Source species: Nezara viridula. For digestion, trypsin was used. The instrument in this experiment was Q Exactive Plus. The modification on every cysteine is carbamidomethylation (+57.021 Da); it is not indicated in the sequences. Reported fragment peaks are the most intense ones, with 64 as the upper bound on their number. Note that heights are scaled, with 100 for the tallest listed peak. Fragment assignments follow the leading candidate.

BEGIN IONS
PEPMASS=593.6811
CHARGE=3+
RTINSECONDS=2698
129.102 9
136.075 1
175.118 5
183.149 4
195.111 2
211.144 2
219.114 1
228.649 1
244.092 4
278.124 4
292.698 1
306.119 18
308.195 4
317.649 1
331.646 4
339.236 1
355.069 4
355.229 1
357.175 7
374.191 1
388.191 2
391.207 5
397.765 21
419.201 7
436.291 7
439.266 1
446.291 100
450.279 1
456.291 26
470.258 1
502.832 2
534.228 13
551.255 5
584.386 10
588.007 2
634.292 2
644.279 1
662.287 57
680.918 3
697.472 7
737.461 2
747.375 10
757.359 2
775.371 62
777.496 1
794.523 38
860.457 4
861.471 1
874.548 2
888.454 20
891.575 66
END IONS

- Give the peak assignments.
  175.118 is y1+ +R; 456.291 is y4+ +PLA; 228.649 is y4++; 584.386 is y5+ +K; 292.698 is y5++; 697.472 is y6+ +L; 794.523 is y7+ +P; 397.765 is y7++; 891.575 is y8+ +P; 446.291 is y8++; 502.832 is y9++ +L; 680.918 is y12++ +DQL; 737.461 is y13++ +L; 306.119 is b3+ +[Gln->pyro-Glu]-QGH; 419.201 is b4+ +L; 534.228 is b5+ +D; 662.287 is b6+ +Q; 331.646 is b6++; 775.371 is b7+ +L; 388.191 is b7++; 888.454 is b8+ +L; 439.266 is y4-NH3+; 777.496 is y7-NH3+; 874.548 is y8-NH3+; 644.279 is b6-H2O+; 757.359 is b7-H2O+; 278.124 is a3+; 391.207 is a4+; 634.292 is a6+; 747.375 is a7+; 860.457 is a8+; 588.007 is precursor-NH3+++; 183.149 is int(LP-CO); 195.111 is int(PP); 211.144 is int(LP); 244.092 is int(DQ); 308.195 is int(LPP); 339.236 is int(PLK); 357.175 is int(LDQ); 436.291 is int(PPLK); 470.258 is int(LDQL)

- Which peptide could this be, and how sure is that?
  [Gln->pyro-Glu]-QGHLDQLLPPLKPLAR (0.99)

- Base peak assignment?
  The peak at m/z 446.291 comes from y8++, that is, the last 8 residues (PPLKPLAR), charge 2+.

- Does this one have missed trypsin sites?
  None.